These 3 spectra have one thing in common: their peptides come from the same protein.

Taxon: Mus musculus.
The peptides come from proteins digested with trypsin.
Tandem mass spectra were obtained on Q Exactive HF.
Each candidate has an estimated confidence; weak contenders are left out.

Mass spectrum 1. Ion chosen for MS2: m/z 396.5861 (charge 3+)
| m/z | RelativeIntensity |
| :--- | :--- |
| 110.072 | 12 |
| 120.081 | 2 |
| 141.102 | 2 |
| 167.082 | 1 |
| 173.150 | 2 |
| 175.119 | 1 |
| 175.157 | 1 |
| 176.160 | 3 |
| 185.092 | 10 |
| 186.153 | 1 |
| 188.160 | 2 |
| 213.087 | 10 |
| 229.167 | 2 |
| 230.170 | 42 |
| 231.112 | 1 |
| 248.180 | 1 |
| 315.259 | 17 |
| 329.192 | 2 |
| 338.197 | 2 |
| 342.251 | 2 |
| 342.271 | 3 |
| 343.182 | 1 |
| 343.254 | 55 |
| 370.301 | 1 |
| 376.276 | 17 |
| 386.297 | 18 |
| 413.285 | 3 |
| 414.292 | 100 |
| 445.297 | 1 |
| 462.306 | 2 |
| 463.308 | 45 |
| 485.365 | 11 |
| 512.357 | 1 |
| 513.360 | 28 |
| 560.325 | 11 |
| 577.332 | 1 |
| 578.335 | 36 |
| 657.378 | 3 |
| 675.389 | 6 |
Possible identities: {"(tmt)-LAVPDSK(tmt)": "secure"}
Annotation: 185.092 is internal PD-CO | 213.087 is internal PD | 230.170 is whole tag | 315.259 is a1 | 329.192 is y4-H2O 2+ | 338.197 is y4 2+ | 343.254 is b1 | 376.276 is y1 | 386.297 is a2 | 414.292 is b2 | 445.297 is y2-H2O | 463.308 is y2 | 485.365 is a3 | 513.360 is b3 | 560.325 is y3-H2O | 578.335 is y3 | 657.378 is y4-H2O | 675.389 is y4

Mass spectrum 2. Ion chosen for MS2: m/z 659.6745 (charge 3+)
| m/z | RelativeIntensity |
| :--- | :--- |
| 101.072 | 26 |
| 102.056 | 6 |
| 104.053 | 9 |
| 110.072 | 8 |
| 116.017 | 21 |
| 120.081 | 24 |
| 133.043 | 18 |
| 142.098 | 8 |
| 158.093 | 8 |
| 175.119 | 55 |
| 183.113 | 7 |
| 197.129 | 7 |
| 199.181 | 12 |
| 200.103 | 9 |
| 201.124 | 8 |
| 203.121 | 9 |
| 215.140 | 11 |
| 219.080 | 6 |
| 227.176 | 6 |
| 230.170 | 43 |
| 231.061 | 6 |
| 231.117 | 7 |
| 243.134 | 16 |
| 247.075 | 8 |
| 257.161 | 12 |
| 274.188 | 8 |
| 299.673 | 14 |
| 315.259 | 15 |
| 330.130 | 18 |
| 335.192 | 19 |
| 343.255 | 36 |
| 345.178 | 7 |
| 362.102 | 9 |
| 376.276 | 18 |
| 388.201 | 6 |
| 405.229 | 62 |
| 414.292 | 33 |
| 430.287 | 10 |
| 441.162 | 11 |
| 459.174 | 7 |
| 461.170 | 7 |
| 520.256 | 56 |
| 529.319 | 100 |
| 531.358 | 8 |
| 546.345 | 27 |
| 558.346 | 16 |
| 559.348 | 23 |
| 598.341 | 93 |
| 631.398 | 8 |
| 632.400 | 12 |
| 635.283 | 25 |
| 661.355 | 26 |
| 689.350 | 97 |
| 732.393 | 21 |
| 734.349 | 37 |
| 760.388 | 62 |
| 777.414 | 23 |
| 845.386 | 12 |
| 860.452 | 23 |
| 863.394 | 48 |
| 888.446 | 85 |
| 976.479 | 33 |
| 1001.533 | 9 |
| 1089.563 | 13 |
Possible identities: {"(tmt)-LADC(cam)AQLLEVDDMVR": "secure"}
Annotation: 101.072 is imm Q | 102.056 is imm E | 104.053 is imm M | 133.043 is imm C(cam) | 158.093 is y1-NH3 | 175.119 is y1 | 199.181 is internal LL-CO | 200.103 is internal AQ | 203.121 is internal MV-CO | 215.140 is internal LE-CO | 219.080 is internal DM-CO | 227.176 is internal LL | 230.170 is whole tag | 231.061 is internal DD | 231.117 is internal MV | 243.134 is internal LE | 247.075 is internal DM | 257.161 is y2-NH3 | 274.188 is y2 | 315.259 is a1 | 330.130 is internal VDD | 343.255 is b1 | 362.102 is internal DDM | 388.201 is y3-NH3 | 405.229 is y3 | 414.292 is b2 | 459.174 is internal EVDD | 461.170 is internal VDDM | 520.256 is y4 | 529.319 is b3 | 635.283 is y5 | 661.355 is a4 | 689.350 is b4 | 732.393 is a5 | 734.349 is y6 | 760.388 is b5 | 845.386 is y7-H2O | 860.452 is a6 | 863.394 is y7 | 888.446 is b6 | 976.479 is y8 | 1001.533 is b7 | 1089.563 is y9

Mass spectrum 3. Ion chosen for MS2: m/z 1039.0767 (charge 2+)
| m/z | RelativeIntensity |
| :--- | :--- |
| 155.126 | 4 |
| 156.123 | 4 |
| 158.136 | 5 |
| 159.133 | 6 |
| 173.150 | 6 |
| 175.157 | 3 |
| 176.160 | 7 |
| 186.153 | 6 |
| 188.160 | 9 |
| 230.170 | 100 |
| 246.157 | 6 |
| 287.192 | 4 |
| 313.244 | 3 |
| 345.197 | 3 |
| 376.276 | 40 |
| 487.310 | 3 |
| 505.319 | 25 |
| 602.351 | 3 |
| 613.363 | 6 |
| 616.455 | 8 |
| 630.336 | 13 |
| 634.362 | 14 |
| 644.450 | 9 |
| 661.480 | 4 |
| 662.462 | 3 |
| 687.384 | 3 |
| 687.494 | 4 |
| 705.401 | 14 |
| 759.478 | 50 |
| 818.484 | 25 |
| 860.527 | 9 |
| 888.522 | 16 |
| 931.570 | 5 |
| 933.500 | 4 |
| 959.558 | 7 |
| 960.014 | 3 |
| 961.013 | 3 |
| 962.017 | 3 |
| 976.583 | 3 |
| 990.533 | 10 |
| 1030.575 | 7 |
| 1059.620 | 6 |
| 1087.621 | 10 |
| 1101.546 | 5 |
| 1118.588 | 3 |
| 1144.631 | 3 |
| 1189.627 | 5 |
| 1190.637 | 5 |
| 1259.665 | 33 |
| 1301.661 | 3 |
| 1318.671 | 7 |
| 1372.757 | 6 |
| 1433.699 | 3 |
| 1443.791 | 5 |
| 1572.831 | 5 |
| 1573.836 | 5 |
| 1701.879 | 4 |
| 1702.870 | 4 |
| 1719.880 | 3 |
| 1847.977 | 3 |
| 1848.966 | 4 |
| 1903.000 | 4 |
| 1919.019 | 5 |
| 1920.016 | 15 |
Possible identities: {"(tmt)-GK(tmt)DEAQGDLAEEK(tmt)": "secure"}
Annotation: 230.170 is whole tag | 287.192 is b1 | 376.276 is y1 | 487.310 is y2-H2O | 505.319 is y2 | 616.455 is a2 | 630.336 is b8 2+ | 634.362 is y3 | 644.450 is b2 | 687.384 is y4-H2O | 705.401 is y4 | 759.478 is b3 | 818.484 is y5 | 860.527 is a4 | 888.522 is b4 | 931.570 is a5 | 959.558 is b5 | 990.533 is y7 | 1059.620 is a6 | 1087.621 is b6 | 1118.588 is y8 | 1144.631 is b7 | 1189.627 is y9 | 1190.637 is y9 13C | 1259.665 is b8 | 1318.671 is y10 | 1372.757 is b9 | 1433.699 is y11 | 1443.791 is b10 | 1572.831 is b11 | 1573.836 is b11 13C | 1701.879 is b12 | 1702.870 is b12 13C

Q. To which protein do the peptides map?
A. Smoothelin-like protein 1 (Smtnl1, Q99LM3).

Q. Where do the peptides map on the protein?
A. GKDEAQGDLAEEK (87-99), LADCAQLLEVDDMVR (414-428), LAVPDSK (429-435).

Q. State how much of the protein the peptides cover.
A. The sequence coverage is 35 of 459 residues, equal to 8%.